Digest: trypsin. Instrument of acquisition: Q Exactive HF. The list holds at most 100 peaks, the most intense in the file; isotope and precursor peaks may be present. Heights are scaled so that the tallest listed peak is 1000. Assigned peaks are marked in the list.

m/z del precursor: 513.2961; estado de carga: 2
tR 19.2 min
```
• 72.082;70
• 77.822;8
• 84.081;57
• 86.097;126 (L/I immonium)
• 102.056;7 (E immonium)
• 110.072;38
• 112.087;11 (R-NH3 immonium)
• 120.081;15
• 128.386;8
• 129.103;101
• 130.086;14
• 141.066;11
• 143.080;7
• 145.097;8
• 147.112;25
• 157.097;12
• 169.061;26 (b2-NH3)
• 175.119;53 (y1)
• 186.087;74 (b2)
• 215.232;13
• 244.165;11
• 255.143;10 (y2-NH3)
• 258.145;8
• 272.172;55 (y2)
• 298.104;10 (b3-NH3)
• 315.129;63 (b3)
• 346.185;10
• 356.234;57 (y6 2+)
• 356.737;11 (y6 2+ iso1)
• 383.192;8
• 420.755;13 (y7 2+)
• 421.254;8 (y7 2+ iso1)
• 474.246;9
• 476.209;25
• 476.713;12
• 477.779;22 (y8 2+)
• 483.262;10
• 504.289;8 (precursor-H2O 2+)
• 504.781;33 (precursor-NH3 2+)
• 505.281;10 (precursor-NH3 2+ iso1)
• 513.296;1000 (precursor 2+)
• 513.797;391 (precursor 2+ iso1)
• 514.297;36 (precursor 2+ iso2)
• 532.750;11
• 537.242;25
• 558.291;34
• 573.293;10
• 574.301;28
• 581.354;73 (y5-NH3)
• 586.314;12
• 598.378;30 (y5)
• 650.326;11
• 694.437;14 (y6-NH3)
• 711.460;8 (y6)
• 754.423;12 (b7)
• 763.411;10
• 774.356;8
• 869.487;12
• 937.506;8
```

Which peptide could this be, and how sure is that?
ANELGLRPR
Probability: 99%
Probably mixed in: NGHVEIIANDQGNR, charge 3, m/z 512.92; its peaks: y3 346.185, b5 537.242, b6 650.326, b7 763.411